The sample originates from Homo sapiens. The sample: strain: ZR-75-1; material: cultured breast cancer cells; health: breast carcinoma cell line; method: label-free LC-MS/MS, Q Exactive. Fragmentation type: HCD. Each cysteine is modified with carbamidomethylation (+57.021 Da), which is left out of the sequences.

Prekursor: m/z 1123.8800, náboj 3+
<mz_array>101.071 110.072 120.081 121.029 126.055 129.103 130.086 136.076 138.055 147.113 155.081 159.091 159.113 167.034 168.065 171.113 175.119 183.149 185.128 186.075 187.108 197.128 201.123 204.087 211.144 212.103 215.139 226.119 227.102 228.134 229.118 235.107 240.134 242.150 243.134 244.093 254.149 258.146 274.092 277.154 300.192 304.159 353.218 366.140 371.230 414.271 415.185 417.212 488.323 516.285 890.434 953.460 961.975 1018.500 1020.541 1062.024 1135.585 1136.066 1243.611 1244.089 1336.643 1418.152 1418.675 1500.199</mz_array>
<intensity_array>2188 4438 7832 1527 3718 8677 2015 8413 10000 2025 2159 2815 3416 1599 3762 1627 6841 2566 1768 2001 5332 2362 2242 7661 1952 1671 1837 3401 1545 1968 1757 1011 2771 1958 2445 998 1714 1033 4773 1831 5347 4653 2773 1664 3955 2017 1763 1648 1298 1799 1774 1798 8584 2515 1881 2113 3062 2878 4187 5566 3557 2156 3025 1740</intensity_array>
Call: SVIAYYWSEFSIPQHLVEEAERVMAEER picked at isotope +1 - 90%
Modified residues: none | Calculated mass: 3367.6183 Da | Share of listed intensity explained: 52% | Cleavages seen: 13 of 27 | Species: Homo sapiens
Peak labels: 175.12 = y1 +R; 304.16 = y2 +E; 890.43 = y7; 961.98 = y16²⁺; 1018.50 = y17²⁺ +I; 1062.02 = y18²⁺ +S; 1135.59 = y19²⁺ +F; 1243.61 = y21²⁺ +SE; 1336.64 = y22²⁺ +W; 1418.15 = y23²⁺ +Y; 187.11 = b2 +SV; 300.19 = b3 +I; 371.23 = b4 +A; 953.46 = y16-NH3²⁺; 353.22 = b4-H2O; 516.29 = b5-H2O; 159.11 = a2; 183.15 = internal IP-CO; 185.13 = internal IA; 201.12 = internal SI; 211.14 = internal IP; 226.12 = internal PQ; 229.12 = internal VE; 235.11 = internal AY; 101.07 = imm(Q); 110.07 = imm(H); 120.08 = imm(F); 136.08 = imm(Y); 159.09 = imm(W)